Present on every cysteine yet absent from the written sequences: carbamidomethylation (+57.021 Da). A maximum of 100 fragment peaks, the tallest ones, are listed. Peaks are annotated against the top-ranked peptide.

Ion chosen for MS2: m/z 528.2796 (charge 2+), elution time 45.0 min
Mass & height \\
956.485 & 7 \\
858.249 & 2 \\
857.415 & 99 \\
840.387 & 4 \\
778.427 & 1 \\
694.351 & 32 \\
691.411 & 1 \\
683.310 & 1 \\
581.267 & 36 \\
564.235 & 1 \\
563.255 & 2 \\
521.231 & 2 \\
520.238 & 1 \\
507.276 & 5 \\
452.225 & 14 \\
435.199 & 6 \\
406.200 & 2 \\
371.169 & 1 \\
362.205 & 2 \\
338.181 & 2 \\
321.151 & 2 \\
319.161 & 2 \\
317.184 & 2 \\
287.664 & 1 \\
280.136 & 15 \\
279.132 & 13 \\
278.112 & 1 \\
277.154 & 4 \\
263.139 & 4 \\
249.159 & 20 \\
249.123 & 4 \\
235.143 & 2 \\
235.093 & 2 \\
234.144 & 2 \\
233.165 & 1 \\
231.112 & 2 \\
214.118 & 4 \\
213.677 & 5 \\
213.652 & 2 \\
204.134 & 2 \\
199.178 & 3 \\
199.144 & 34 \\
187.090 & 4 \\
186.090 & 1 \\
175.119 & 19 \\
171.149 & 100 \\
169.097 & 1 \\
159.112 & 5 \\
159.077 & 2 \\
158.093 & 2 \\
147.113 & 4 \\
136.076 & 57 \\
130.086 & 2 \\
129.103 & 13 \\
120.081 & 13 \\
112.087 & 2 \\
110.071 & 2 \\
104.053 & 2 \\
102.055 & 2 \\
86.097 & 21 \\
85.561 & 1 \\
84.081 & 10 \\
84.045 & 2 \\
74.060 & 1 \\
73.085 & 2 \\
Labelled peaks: 175.12 y1, 338.18 y2, 452.23 y3, 581.27 y4, 694.35 y5, 857.42 y6, 956.49 y7, 199.14 b2, 362.21 b3, 158.09 y1-NH3, 435.20 y3-NH3, 563.26 y4-H2O, 840.39 y6-NH3, 171.15 a2, 235.14 internal-VY-CO, 249.16 internal-YL-CO, 263.14 internal-VY, 277.15 internal-YL, 278.11 internal-NY, 406.20 internal-YLE, 520.24 internal-YLEN, 84.05 E-H2O immonium, 86.10 L/I immonium, 102.06 E immonium, 112.09 R-NH3 immonium, 136.08 Y immonium
First choice: VVYLENYR
Posterior probability: 0.99
Lower-ranked matches: none found
Modifications: none; Monoisotopic mass: 1054.5447 Da; Error: -0.1 ppm; Intensity explained: 77%; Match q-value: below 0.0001; Neutral mass: 1054.545 Da; Order taken from the database: none

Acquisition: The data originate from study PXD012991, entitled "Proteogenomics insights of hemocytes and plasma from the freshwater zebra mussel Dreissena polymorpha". The sample originates from Dreissena polymorpha. Proteolysis was carried out with trypsin. The instrument was Q Exactive.